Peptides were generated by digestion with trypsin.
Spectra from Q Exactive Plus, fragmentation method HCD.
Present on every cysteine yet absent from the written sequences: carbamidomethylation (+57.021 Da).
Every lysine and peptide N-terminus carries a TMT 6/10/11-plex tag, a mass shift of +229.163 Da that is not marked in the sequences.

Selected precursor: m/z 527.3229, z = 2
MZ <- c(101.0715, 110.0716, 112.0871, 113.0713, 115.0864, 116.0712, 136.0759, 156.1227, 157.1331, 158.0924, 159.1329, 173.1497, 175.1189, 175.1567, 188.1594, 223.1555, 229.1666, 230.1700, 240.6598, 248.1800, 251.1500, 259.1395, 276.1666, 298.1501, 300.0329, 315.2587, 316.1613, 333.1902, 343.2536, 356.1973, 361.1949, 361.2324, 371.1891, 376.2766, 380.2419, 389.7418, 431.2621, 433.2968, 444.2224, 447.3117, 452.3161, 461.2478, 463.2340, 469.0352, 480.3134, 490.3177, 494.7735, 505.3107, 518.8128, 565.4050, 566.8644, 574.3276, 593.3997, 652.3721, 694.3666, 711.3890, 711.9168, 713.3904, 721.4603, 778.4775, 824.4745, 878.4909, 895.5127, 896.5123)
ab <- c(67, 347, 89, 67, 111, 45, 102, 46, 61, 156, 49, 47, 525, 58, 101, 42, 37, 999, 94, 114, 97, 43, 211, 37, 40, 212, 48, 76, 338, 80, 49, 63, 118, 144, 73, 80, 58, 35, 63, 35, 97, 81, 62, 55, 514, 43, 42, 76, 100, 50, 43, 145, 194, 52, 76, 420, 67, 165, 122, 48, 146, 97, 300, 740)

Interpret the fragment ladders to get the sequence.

Since the precursor at m/z 527.3229 has charge 2+, its neutral mass is 1052.631 Da.

The y series goes from the C-terminus, and its starting value is water plus a proton (19.018):
y1 175.1189: +156.1011 = R
y2 276.1666: +101.0477 = T
y3 333.1902: +57.0236 = G
y4 461.2478: +128.0576 = Q
y5 574.3276: +113.0798 = L/I
y6 711.3890: +137.0614 = H
Last y -> MH+ (whole peptide): 342.25 = L/I with the terminal +229.16

Reading from the N-terminal end, the b series starts at a proton (1.007):
b1 343.2536: +342.2463 = L/I with the terminal +229.16
b2 480.3134: +137.0598 = H
b3 593.3997: +113.0863 = L/I
b4 721.4603: +128.0606 = Q
b5 778.4775: +57.0172 = G
Spacing between the final b ion and MH+ minus water: 257.15 = tentatively R + T, order unknown

Spectrum assigned to LHIQGTR (calc. 1052.629 Da). The steps do not tell L from I, so the letters chosen there are not shown by the ladders.

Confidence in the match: confident, 99%
Peak labels:
- imm. Q, 101.0715
- imm. H, 110.0716
- imm. R-NH3, 112.0871
- y1-NH3+, 158.0924
- y1+, 175.1189
- int(HI-CO), 223.1555
- cleaved tag, 230.1700
- int(HI), 251.1500
- y2-NH3+, 259.1395
- y2+, 276.1666
- a1+, 315.2587
- y3-NH3+, 316.1613
- y3+, 333.1902
- b1+, 343.2536
- y6++, 356.1973
- b4++, 361.2324
- b5++, 389.7418
- b6-H2O++, 431.2621
- y4-NH3+, 444.2224
- a2+, 452.3161
- y4+, 461.2478
- b2+, 480.3134
- prec-NH3++, 518.8128
- a3+, 565.4050
- y5+, 574.3276
- b3+, 593.3997
- y6-NH3+, 694.3666
- y6+, 711.3890
- b4+, 721.4603
- b5+, 778.4775